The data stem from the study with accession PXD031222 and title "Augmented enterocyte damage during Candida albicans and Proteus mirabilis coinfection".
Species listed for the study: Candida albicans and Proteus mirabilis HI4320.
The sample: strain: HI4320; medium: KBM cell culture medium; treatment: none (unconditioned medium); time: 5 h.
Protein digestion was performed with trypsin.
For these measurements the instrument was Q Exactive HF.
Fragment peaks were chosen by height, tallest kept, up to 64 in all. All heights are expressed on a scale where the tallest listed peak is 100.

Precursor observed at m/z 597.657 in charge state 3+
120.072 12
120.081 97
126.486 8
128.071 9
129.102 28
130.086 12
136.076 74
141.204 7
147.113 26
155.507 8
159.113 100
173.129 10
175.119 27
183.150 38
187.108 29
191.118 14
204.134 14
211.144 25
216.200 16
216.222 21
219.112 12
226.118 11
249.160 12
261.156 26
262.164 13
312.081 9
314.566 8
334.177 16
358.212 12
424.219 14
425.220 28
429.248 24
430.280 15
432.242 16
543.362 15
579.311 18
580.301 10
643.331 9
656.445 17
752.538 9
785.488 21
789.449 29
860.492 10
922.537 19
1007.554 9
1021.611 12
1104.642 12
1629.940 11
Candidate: LN[Deamidated]GSIHM[Oxidation]VHELIAALR (confidence 90%)
Modifications: deamidation on N2 and oxidation on M7
Calculated monoisotopic mass: 1789.9509 Da
Share of listed intensity explained: 13%
Source protein: Triosephosphate isomerase (tpiA, B4F161)
Organism: Proteus mirabilis
Stretches of unproven order: L1-M7, A13-L15
What each peak is:
120.072 12 none
120.081 97 none
126.486 8 none
128.071 9 none
129.102 28 none
130.086 12 none
136.076 74 none
141.204 7 none
147.113 26 none
155.507 8 none
159.113 100 none
173.129 10 none
175.119 27 y1
183.150 38 none
187.108 29 none
191.118 14 none
204.134 14 none
211.144 25 none
216.200 16 none
216.222 21 none
219.112 12 none
226.118 11 none
249.160 12 none
261.156 26 none
262.164 13 none
312.081 9 none
314.566 8 none
334.177 16 none
358.212 12 none
424.219 14 none
425.220 28 none
429.248 24 none
430.280 15 y4
432.242 16 none
543.362 15 y5
579.311 18 none
580.301 10 none
643.331 9 none
656.445 17 y6
752.538 9 none
785.488 21 y7
789.449 29 none
860.492 10 none
922.537 19 y8
1007.554 9 none
1021.611 12 y9
1104.642 12 none
1629.940 11 none